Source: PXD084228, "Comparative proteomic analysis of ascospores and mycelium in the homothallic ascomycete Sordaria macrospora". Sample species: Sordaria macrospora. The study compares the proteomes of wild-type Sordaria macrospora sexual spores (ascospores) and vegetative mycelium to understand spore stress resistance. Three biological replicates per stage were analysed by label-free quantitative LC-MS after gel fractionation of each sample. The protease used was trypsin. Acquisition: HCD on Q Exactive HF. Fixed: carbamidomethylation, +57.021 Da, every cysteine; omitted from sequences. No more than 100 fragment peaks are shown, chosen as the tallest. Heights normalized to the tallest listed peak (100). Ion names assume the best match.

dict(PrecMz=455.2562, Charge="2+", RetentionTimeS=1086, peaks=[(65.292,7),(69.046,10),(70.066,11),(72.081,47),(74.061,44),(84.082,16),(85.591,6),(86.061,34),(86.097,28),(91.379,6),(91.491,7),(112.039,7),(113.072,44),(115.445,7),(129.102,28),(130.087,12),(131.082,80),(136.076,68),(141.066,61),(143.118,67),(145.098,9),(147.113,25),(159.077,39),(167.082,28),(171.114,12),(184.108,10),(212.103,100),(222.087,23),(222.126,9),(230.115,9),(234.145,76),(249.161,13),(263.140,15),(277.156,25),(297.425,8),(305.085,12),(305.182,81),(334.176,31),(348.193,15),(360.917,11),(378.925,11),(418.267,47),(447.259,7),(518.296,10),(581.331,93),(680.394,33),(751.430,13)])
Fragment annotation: 72.08 V immonium | 74.06 T immonium | 84.08 K-NH3 immonium | 86.10 L/I immonium | 129.10 y1-H2O | 130.09 y1-NH3 | 131.08 a2 | 136.08 Y immonium | 141.07 b2-H2O | 143.12 int. AV-CO | 147.11 y1 | 159.08 b2 | 171.11 int. AV | 212.10 b3-H2O | 230.12 b3 | 234.15 y2 | 249.16 int. YL-CO | 263.14 int. VY | 277.16 int. YL | 305.18 y3 | 334.18 int. AVY | 348.19 int. YLA | 418.27 y4 | 447.26 int. AVYL | 581.33 y5 | 680.39 y6 | 751.43 y7
Possible identities:
- GTAVYLASK (firm)
Mods: none | Monoisotopic mass: 908.4967 Da | Mass error: +1.2 ppm | Backbone bonds with an ion: 7 of 8 | Source protein: Ketoreductase domain-containing protein (SMACR_06813, A0A8S8ZPS9) | Protein positions: 240-248 | Organism: Sordaria macrospora | Measured neutral mass: 908.498 Da | Order not fixed by the main ion series: G1-T2